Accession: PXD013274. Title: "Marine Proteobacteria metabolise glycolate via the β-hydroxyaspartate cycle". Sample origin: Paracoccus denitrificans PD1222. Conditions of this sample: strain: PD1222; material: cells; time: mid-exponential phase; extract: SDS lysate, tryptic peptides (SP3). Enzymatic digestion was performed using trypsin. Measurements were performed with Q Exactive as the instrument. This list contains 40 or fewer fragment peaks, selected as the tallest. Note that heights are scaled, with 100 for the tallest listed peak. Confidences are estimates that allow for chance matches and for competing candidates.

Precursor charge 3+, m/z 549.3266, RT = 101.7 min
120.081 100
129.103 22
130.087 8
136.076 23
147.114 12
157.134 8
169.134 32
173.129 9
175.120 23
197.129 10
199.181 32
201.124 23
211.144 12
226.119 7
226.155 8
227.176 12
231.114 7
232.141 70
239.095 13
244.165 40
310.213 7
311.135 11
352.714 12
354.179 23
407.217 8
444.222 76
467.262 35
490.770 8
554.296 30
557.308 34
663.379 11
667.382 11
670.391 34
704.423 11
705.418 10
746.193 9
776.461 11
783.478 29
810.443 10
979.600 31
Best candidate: ISPAGQIPVLILPDGR, 0.99
Matched intensity: 61% | Backbone bonds with an ion: 9 of 15 | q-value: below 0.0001 | From protein: Glutathione S-transferase, N-terminal domain (Pden_0059, A1AY32) | Position in protein: 49-64 | Species: Paracoccus denitrificans | Residues whose order the peaks leave open: I1-S2, P3-Q6, P8-V9, P13-D14
Fragment assignments: 169.13 int. PV-CO, 173.13 a2, 175.12 y1, 197.13 int. PV, 199.18 int. LI-CO, 201.12 b2, 211.14 int. IP, 226.12 int. PAG, 227.18 int. LI, 232.14 y2, 310.21 int. IPV, 354.18 int. PAGQ, 444.22 y4, 467.26 int. PAGQI, 554.30 b6, 557.31 y5, 667.38 b7, 670.39 y6, 783.48 y7, 979.60 y9